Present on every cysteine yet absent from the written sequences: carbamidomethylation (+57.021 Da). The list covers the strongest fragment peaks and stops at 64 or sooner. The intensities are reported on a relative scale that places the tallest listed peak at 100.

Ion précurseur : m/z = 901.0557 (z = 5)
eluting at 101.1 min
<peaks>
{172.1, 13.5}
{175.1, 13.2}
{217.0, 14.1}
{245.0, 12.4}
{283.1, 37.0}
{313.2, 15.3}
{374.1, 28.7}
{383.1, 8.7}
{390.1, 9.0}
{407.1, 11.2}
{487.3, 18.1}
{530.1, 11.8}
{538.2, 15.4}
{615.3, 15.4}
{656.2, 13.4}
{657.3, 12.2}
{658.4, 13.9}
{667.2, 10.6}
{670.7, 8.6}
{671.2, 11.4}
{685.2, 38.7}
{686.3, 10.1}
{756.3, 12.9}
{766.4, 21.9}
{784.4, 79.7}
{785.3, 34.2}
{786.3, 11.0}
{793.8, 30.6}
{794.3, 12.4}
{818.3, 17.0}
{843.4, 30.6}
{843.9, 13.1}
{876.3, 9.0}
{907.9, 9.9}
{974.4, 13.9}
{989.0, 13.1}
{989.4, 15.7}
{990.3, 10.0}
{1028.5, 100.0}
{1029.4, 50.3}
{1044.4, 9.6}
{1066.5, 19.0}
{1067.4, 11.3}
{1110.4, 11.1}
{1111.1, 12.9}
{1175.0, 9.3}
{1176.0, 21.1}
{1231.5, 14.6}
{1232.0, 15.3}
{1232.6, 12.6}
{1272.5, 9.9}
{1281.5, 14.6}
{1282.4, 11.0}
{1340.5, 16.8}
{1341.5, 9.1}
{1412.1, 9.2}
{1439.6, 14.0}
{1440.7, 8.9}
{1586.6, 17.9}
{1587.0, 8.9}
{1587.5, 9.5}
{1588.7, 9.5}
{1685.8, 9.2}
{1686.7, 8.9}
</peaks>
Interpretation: LHTDAFVPGQPFELQFLVLENEYQVFVN(-nh3)SKPICQFAHR
Estimated confidence: moderate
Measured neutral mass: 4500.242 Da
Explained peaks: 175.1 -> y(1)+, 383.1 -> y(3)+, 530.1 -> y(4)+, 658.4 -> y(5)+, 818.3 -> y(6)+, 1028.5 -> y(8)+, 1340.5 -> y(11)+, 670.7 -> y(11)++, 1586.6 -> y(13)+, 793.8 -> y(13)++, 1685.8 -> y(14)+, 843.4 -> y(14)++, 989.0 -> y(16)++, 1175.0 -> y(19)++, 1232.0 -> y(20)++, 1281.5 -> y(21)++, 538.2 -> b(5)+, 685.2 -> b(6)+, 784.4 -> b(7)+, 1066.5 -> b(10)+, 667.2 -> b(6)-H2O+, 766.4 -> b(7)-H2O+, 756.3 -> a(7)+, 1439.6 -> y(12)+ or b(13)+, 686.3 -> b(6)+ iso1, 785.3 -> b(7)+ iso1, 1029.4 -> y(8)+ iso1, 1067.4 -> b(10)+ iso1, 1341.5 -> y(11)+ iso1, 1686.7 -> y(14)+ iso1

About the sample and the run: Proteolysis was carried out with trypsin. Fragmentation was carried out by HCD. Fragment tolerance: 0.5 m/z.